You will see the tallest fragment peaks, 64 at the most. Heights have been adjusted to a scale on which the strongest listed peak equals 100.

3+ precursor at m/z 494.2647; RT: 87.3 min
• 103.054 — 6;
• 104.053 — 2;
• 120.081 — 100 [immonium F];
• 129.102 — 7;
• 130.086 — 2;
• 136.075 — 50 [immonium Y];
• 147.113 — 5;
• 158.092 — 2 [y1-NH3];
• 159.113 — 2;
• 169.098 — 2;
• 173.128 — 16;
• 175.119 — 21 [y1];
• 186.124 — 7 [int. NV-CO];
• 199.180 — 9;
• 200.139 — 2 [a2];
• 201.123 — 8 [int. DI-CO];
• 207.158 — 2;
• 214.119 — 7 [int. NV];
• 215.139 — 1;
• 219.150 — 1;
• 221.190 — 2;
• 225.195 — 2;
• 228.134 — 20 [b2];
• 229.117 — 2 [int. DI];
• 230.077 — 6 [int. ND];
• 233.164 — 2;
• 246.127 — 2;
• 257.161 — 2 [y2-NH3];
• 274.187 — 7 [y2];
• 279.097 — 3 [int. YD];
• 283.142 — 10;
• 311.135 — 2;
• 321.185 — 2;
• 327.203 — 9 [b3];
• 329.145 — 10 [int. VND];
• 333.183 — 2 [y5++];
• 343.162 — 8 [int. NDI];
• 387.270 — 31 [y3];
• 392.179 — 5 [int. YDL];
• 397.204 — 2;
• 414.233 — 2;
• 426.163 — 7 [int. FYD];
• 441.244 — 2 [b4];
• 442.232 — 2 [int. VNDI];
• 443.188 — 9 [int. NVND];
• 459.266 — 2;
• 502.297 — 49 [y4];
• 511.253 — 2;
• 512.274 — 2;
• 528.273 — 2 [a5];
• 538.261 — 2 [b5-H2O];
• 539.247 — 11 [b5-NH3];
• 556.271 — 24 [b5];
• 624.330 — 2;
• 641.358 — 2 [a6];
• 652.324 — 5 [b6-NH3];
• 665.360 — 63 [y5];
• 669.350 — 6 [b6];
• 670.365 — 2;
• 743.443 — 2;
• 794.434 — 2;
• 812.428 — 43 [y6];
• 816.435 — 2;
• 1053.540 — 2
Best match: INVNDIFYDLVR [very high]
Modifications: none; Molecular formula: C68H105N17O20; Explained intensity: 85%; Source protein: small monomeric GTPase (100117170, A0A7M7J3L5); Neutral mass: 1479.772 Da

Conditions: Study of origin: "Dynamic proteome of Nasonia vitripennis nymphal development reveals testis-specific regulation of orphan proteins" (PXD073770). organism=Nasonia vitripennis. Protease: trypsin. These spectra were measured on Q Exactive HF.